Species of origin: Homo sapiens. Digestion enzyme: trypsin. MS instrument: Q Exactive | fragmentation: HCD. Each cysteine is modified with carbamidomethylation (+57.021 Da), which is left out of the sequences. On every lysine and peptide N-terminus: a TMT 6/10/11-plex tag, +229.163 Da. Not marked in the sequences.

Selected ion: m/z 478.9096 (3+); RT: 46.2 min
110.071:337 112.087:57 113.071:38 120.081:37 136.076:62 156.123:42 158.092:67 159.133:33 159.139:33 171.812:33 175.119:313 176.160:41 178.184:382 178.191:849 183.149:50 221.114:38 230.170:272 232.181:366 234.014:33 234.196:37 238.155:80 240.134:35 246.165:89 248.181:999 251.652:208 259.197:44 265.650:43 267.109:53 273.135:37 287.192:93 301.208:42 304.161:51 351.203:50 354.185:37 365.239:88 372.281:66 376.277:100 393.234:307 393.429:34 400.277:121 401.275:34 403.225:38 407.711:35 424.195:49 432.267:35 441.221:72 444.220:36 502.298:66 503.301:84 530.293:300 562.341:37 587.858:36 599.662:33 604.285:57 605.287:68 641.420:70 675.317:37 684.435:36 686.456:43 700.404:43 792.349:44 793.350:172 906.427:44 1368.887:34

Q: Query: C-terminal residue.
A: It is arginine (R).

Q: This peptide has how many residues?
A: 9 amino acid residues.

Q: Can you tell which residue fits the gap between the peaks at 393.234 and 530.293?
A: The two peaks differ by 137.059; this matches histidine (H), residue mass 137.059.

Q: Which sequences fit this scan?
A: YHLGMYHER, 99%

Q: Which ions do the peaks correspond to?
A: H immonium (110.071), y1 (175.119), b1 (393.234), b2 (530.293), intact tag (230.170), a1 (365.239), y3 (441.221), y1-NH3 (158.092), a2 (502.298), Y immonium (136.076), R-NH3 immonium (112.087), y4 (604.285), y2 (304.161), y3-NH3 (424.195), y6 (792.349), b4 (700.404), b2²⁺ (265.650), y3²⁺ (221.114)